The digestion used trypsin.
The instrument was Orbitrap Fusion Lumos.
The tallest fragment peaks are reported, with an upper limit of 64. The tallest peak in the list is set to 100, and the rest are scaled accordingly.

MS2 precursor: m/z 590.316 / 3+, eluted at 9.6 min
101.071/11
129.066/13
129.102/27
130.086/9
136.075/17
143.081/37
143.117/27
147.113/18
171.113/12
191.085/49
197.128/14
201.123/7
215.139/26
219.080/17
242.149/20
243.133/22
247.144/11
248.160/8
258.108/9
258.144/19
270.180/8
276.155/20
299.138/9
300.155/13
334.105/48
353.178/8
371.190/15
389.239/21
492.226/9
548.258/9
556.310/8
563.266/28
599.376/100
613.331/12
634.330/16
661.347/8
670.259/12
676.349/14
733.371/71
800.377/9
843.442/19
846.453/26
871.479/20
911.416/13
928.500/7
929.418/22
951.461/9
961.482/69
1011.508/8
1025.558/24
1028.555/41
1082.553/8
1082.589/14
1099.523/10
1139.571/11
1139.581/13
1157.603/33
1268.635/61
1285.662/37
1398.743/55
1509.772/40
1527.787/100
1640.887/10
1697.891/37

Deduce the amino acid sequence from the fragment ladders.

Given a precursor m/z of 590.316 and a charge of 3+, the neutral mass equals 1767.926 Da.

y-ion ladder, read starting at the C-terminus, from H2O plus a proton (19.018):
y1 147.113: +128.095 = K
y2 276.155: +129.042 = E
y3 389.239: +113.084 = L/I
y5 599.376: +210.137 = perhaps L/I + P (order unknown)
y7 843.442: +244.066 = perhaps D + E (order unknown)
y9 1028.555: +185.113 = perhaps G + K (order unknown)
y10 1157.603: +129.048 = E
y11 1285.662: +128.059 = Q
y12 1398.743: +113.081 = L/I
y13 1527.787: +129.044 = E
y15 1697.891: +170.104 = perhaps A + V, or G + L/I (order unknown)
From the last y ion to the whole peptide (MH+): 71.04 = A

For the b series, read from the N-terminus and start from a proton (1.007):
b 129.066: +128.059 = perhaps Q, or A + G (order unknown)
b 242.149: +113.083 = L/I
b 371.190: +129.041 = E

The complement of y 1697.891 lies 57.02 from b 129.066: G

Partial sequence: AGLELQE(185.113 Da)(244.066 Da)(210.137 Da)LEK. I and L are not distinguished.

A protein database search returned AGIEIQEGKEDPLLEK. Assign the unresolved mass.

Gap 185.113 -> GK (185.116)
Gap 244.066 -> ED (244.070)
Gap 210.137 -> PL (210.137)
Its calculated mass is 1767.925 Da, and the precursor gives 1767.926.

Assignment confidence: very strong
Peak assignments:
  101.071 a(2)
  129.066 b(2)
  129.102 y(1)-18
  130.086 y(1)-17
  143.117 internal-GI-28
  147.113 y(1)
  171.113 internal-GI
  215.139 internal-IE-28
  242.149 b(3)
  243.133 internal-IE
  258.108 internal-QE
  258.144 y(2)-18
  276.155 y(2)
  300.155 internal-GIE
  353.178 b(4)-18
  371.190 b(4)
  389.239 y(3)
  599.376 y(5)
  634.330 y(11)-18^2+
  843.442 y(7)
  1028.555 y(9)
  1157.603 y(10)
  1268.635 y(11)-17
  1285.662 y(11)
  1398.743 y(12)
  1509.772 y(13)-18
  1527.787 y(13)
  1697.891 y(15)
Looks chimeric with: SMDLGIADETK (2+, m/z 590.28): b(2) 219.080, y(2) 248.160, b(3) 334.105, y(4) 492.226, y(5) 563.266, y(6) 676.349, y(7) 733.371, y(8) 846.453, y(9) 961.482